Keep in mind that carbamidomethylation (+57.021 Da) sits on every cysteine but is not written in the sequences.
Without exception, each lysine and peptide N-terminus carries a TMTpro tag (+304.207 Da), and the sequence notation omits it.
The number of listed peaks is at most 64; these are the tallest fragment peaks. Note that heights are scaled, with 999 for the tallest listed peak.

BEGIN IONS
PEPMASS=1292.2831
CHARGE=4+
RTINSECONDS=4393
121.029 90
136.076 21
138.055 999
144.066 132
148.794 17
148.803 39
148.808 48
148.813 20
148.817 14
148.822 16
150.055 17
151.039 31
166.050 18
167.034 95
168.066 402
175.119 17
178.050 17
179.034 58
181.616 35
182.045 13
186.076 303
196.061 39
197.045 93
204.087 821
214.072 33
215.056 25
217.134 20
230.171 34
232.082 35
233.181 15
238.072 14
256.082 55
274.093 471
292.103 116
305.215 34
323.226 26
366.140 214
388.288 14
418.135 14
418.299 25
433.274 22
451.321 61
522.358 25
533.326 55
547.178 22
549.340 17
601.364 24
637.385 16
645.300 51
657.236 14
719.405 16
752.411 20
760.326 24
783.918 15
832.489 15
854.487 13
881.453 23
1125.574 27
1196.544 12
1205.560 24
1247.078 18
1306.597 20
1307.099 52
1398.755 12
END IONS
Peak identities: none made
Assignment: no confident match
Measured neutral mass: 5165.103 Da

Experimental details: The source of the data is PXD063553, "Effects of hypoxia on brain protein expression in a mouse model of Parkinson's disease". The biological material was derived from Mus musculus. The sample: strain: C57BL/6J; material: substantia nigra; extract: phosphopeptide enrichment (Fe-NTA); method: TMTpro multiplex, Orbitrap LC-MS/MS; mixed conditions: alpha-synuclein monomer or preformed fibril injection, normoxia (21% oxygen) or hypoxia (11% oxygen). Protease used: trypsin. These are HCD spectra.